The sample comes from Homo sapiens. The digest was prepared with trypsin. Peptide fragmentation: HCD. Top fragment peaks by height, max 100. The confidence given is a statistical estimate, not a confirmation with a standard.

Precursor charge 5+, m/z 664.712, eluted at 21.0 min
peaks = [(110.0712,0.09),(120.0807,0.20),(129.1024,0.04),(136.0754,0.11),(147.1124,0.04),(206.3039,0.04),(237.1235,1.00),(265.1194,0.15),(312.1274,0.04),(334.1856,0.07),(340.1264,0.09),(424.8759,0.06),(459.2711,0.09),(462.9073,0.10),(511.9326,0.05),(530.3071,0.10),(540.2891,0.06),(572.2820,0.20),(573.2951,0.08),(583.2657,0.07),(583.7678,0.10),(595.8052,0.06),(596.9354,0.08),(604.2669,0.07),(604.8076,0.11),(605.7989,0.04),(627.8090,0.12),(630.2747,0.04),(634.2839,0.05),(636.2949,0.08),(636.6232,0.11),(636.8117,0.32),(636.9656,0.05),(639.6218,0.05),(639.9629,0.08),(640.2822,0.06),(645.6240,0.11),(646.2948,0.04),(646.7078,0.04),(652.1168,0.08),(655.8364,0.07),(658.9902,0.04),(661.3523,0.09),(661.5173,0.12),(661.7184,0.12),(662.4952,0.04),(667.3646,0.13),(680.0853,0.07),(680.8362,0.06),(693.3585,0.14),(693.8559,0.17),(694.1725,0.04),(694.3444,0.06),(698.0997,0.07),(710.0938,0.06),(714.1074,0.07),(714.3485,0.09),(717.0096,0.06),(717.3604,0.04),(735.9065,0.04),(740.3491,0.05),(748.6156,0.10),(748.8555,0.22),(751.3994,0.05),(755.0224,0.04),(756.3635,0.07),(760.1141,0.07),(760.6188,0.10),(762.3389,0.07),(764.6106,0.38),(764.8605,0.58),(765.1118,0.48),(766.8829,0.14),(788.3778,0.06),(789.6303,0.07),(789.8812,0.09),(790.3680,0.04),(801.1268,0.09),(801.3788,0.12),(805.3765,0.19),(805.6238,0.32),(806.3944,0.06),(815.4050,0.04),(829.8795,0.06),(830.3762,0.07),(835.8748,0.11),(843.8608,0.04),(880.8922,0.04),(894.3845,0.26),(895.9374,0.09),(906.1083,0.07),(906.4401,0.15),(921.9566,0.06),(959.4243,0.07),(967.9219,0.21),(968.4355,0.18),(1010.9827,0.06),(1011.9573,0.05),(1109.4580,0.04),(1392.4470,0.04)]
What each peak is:
y4	459.2711
y5	530.3071
y6	667.3646
y6²⁺	334.1856
y10²⁺	572.2820
y11²⁺	636.8117
y11³⁺	424.8759
y12²⁺	693.3585
y13²⁺	766.8829
y15²⁺	895.9374
y18³⁺	717.0096
y19³⁺	755.0224
y23³⁺	906.1083
b2	265.1194
b14²⁺	829.8795
b15²⁺	894.3845
b16²⁺	967.9219
b16³⁺	645.6240
y10-CH4SO²⁺	540.2891
y11-H2O²⁺	627.8090
y12-CH4SO²⁺	661.3523
b16-NH3²⁺	959.4243
a2	237.1235
internal-SDH	340.1264
immonium H	110.0712
immonium F	120.0807
immonium Y	136.0754
y12²⁺ iso1	693.8559
b14²⁺ iso1	830.3762
y23³⁺ iso1	906.4401
Leading candidate: TYSDHPEKVNKDDEEFIESNKM(+15.99)HAINGR
Chance of being right: 90%
Also possible: none
PTMs: oxidation on M22
Calculated mass: 3318.5211 Da
Matched intensity: 41%
From protein: Ceruloplasmin (CP, P00450)
Residues the ladder does not order: T1-Y2, S3-H5, P6-V9, K11-D13, S19-M22, I25-R28